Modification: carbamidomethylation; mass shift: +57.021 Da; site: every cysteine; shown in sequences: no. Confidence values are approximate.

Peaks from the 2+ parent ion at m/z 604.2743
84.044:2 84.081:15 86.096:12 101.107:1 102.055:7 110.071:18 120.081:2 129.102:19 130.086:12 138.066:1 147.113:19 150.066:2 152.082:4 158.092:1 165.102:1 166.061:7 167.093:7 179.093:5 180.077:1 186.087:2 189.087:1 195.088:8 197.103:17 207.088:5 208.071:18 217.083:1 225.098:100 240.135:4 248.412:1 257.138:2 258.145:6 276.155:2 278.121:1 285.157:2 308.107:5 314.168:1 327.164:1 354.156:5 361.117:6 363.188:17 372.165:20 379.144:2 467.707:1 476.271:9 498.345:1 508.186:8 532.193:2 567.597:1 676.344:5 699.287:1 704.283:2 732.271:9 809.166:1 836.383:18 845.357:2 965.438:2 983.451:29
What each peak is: [(84.044, "Imm-E-H2O"), (84.081, "Imm-K-NH3"), (86.096, "Imm-L/I"), (101.107, "Imm-K"), (102.055, "Imm-E"), (110.071, "Imm-H"), (120.081, "Imm-F"), (129.102, "y1-H2O"), (130.086, "y1-NH3"), (147.113, "y1"), (189.087, "int. SE-CO"), (197.103, "a2"), (207.088, "b2-H2O"), (217.083, "int. SE"), (225.098, "b2"), (258.145, "y2-H2O"), (276.155, "y2"), (308.107, "int. FC"), (314.168, "int. AEI"), (354.156, "b3-H2O"), (361.117, "int. CAE"), (363.188, "y3"), (372.165, "b3"), (379.144, "int. FCA"), (476.271, "y4"), (508.186, "int. FCAE"), (532.193, "b4"), (676.344, "y6"), (704.283, "a6"), (732.271, "b6"), (836.383, "y7"), (845.357, "b7"), (965.438, "y8-H2O"), (983.451, "y8")]
Proposed peptides:
  SHFCAEISEK 99%
Elemental formula: C51H78N14O18S | Monoisotopic mass: 1206.5339 Da | Matched intensity: 84% | Cleavages seen: 7 of 9 | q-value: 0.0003 | Source protein: Aspartate--tRNA(Asp/Asn) ligase (aspS, A0AB73QLB2) | Taxon: Helicobacter pylori | Measured neutral mass: 1206.534 Da | Order not fixed by the main ion series: S1-H2, A5-E6

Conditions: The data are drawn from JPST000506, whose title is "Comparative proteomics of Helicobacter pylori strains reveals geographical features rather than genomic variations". Protein cleavage by trypsin.